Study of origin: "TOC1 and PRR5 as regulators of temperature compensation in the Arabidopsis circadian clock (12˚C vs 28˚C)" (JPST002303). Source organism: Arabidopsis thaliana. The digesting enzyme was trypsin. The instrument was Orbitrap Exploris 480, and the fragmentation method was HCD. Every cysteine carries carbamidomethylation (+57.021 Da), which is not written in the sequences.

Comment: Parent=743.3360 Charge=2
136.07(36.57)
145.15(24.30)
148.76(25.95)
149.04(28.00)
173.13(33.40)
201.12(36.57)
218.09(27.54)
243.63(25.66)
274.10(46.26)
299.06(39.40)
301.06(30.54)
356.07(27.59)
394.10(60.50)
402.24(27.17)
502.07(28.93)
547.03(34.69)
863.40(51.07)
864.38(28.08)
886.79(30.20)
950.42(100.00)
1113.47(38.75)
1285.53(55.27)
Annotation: 402.24: y3+ +VQR, 863.40: y7+, 950.42: y8+ +S, 1285.53: y11+ +GDY, 201.12: b2+ +VT, 173.13: a2+, 274.10: internal-TGD, 136.07: imm(Y)
Candidate: VTGDYSCTAEVQR (highly likely)
PTMs: only the fixed ones
Mass error: +0.6 ppm
Backbone bonds with an ion: 4 of 12
Source protein: Probable pectin methylesterase CGR2 (CGR2, Q9M2Y6)
Position in protein: 66-78
Species: Arabidopsis thaliana
Measured neutral mass: 1484.657 Da
Order taken from the database: V1-T2, G3-Y5, C7-E10, V11-R13